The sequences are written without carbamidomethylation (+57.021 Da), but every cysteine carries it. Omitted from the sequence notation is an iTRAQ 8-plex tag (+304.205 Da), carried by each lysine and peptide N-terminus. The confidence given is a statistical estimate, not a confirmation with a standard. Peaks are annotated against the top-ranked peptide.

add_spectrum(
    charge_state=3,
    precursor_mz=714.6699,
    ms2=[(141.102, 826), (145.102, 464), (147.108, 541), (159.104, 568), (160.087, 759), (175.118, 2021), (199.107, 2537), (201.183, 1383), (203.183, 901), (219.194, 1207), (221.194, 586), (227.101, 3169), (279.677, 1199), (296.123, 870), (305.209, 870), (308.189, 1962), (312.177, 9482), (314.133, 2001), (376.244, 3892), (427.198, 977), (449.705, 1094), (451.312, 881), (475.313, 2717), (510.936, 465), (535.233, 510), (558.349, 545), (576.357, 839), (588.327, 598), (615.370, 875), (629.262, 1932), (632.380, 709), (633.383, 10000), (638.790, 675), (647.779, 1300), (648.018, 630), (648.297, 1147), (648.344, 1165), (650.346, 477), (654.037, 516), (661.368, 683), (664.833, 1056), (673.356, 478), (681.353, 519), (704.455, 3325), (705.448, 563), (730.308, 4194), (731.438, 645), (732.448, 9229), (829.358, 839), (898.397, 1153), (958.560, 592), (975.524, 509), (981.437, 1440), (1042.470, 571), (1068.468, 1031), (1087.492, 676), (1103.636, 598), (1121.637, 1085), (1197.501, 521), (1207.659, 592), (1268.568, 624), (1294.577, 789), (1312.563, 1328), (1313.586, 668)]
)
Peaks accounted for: {"y(1) +R": 175.118, "y(2) +H": 312.177, "y(3) +D": 427.198, "y(5) +SD": 629.262, "y(6) +T": 730.308, "y(7) +V": 829.358, "b(1) +A": 376.244, "b(2) +V": 475.313, "b(3) +T": 576.357, "b(4) +G": 633.383, "b(5) +V": 732.448, "b(7) +PE": 958.560, "b(10) +STS(+79.97)": 1313.586, "y(8)-H3PO4": 898.397, "y(8)-H3PO4²⁺": 449.705, "y(12)-H3PO4": 1312.563, "b(3)-H2O": 558.349, "b(4)-H2O": 615.370, "a(5)": 704.455, "internal-PE-CO": 199.107, "internal-PE": 227.101, "internal-PES-H2O": 296.123, "internal-PES": 314.133, "intact tag": 305.209, "a(5)+i": 705.448}
Leading candidate: AVTGVPESTS(+79.97)VTSDDHR [0.85]; else AVTGVPES(+79.97)TSVTSDDHR [0.05]
Precursor error: -3.1 ppm; Matched intensity: 68%; Bond coverage: 12 of 16; Precursor neutral mass: 2140.988 Da; Residues the ladder does not order: P6-E7, S8-S10, S13-D14

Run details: The sample derives from Phaeodactylum tricornutum. The instrument in this experiment was LTQ Orbitrap Velos.